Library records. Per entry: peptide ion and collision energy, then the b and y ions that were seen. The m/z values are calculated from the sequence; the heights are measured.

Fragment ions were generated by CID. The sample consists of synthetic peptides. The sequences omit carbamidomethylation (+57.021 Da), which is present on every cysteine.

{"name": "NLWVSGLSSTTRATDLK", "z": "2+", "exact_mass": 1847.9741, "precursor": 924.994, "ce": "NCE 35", "mz": [260.20, 375.22, 414.21, 453.26, 476.27, 496.77, 513.28, 540.29, 547.31, 596.83, 600.31, 625.34, 657.34, 668.86, 687.36, 703.41, 718.39, 737.89, 770.42, 795.40, 804.46, 811.43, 851.94, 857.45, 867.97, 905.51, 992.54, 1045.53, 1079.57, 1192.65, 1249.67, 1302.68, 1336.71, 1373.72, 1435.78, 1474.76, 1589.79, 1621.85, 1702.88], "relInt": [4, 5, 38, 1, 2, 2, 8, 3, 4, 1, 3, 2, 3, 6, 1, 38, 15, 2, 6, 4, 34, 27, 5, 2, 4, 4, 16, 10, 31, 6, 31, 8, 64, 5, 25, 10, 100, 5, 12], "label": ["y2", "y3", "b3", "y8++", "y4", "y9++", "b4", "y10++", "y5", "y11++", "b5", "y12++", "b6", "y13++", "b13++", "y6", "y14++", "b14++", "b7", "b15++", "y7", "y15++", "b16++", "b8", "y16++", "y8", "y9", "b10", "y10", "y11", "y12", "b12", "y13", "b13", "y14", "b14", "b15", "y15", "b16"]}

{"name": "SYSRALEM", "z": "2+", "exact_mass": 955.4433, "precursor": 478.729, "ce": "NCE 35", "mz": [150.06, 251.10, 279.10, 338.13, 339.68, 392.18, 404.20, 435.21, 463.22, 494.24, 565.27, 619.32, 678.36, 706.36, 807.40], "relInt": [26, 23, 22, 4, 2, 4, 25, 6, 7, 7, 8, 4, 83, 76, 100], "label": ["y1", "b2", "y2", "b3", "b6++", "y3", "b7++", "y7++", "y4", "b4", "b5", "y5", "b6", "y6", "b7"]}

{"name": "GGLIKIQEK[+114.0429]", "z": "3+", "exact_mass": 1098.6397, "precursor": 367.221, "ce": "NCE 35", "mz": [115.05, 228.13, 259.63, 261.16, 316.17, 341.22, 355.73, 380.22, 390.20, 420.25, 436.76, 493.31, 521.82, 582.40, 631.34], "relInt": [3, 18, 1, 7, 2, 10, 9, 27, 5, 1, 100, 42, 1, 1, 2], "label": ["b2", "b3", "y3++", "y1", "y4++", "b4", "b7++", "y5++", "y2", "b8++", "y6++", "y7++", "y8++", "b6", "y4"]}

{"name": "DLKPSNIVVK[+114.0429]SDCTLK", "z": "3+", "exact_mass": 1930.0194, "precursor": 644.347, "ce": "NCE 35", "mz": [229.12, 260.20, 271.15, 328.17, 357.21, 361.24, 362.17, 384.72, 434.25, 454.27, 483.24, 521.28, 532.77, 541.30, 582.31, 604.85, 636.30, 655.34, 695.87, 705.88, 723.33, 739.39, 768.43, 785.90, 787.91, 836.42, 851.96, 867.49, 892.96, 908.50, 965.47, 966.56, 1064.54, 1163.61], "relInt": [1, 3, 3, 1, 5, 4, 3, 10, 12, 3, 51, 18, 63, 7, 38, 19, 27, 25, 1, 11, 100, 7, 62, 3, 67, 3, 21, 42, 16, 3, 47, 48, 48, 7], "label": ["b2", "y2", "b5++", "b6++", "b3", "y3", "y6++", "b7++", "b8++", "b4", "y7++", "y4", "y8++", "b5", "y9++", "b10++", "y5", "b6", "y11++", "b12++", "y6", "y12++", "b7", "b13++", "y13++", "b14++", "y14++", "b8", "b15++", "y15++", "y7", "b9", "y8", "y9"]}

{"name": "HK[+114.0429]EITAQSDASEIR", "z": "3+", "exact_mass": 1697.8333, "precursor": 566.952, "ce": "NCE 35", "mz": [175.12, 252.64, 288.20, 311.67, 362.19, 380.20, 389.19, 397.71, 417.25, 453.22, 461.74, 488.74, 504.28, 505.26, 509.25, 539.26, 575.31, 598.29, 622.33, 641.80, 660.33, 690.34, 706.33, 723.38, 762.87, 777.37, 781.39, 794.42, 905.43, 922.47, 976.47, 1077.52], "relInt": [4, 2, 31, 4, 10, 10, 34, 41, 18, 54, 84, 13, 51, 56, 14, 15, 47, 47, 17, 8, 7, 60, 24, 26, 17, 100, 4, 36, 20, 9, 4, 1], "label": ["y1", "y4++", "y2", "b4++", "b5++", "b2", "y7++", "b6++", "y3", "y8++", "b7++", "y9++", "y4", "b8++", "b3", "y10++", "y5", "b10++", "b4", "b11++", "y12++", "y6", "b12++", "b5", "b13++", "y7", "y13++", "b6", "y8", "b7", "y9", "y10"]}

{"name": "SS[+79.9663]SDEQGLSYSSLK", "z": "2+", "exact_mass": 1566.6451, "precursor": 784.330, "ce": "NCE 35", "mz": [255.04, 260.20, 342.07, 347.23, 399.22, 427.73, 434.26, 457.10, 586.14, 597.32, 613.80, 657.31, 684.36, 714.20, 740.81, 771.22, 797.44, 854.46, 884.30, 971.34, 982.52, 1111.56, 1134.40, 1221.43, 1226.59, 1308.46, 1313.62, 1421.55], "relInt": [1, 1, 3, 9, 1, 1, 19, 3, 9, 31, 4, 13, 100, 9, 7, 9, 10, 59, 9, 2, 29, 12, 4, 4, 8, 3, 2, 3], "label": ["b2", "y2", "b3", "y3", "y7++", "y8++", "y4", "b4", "b5", "y5", "y11++", "y12++", "y6", "b6", "y13++", "b7", "y7", "y8", "b8", "b9", "y9", "y10", "b10", "b11", "y11", "b12", "y12", "b13"]}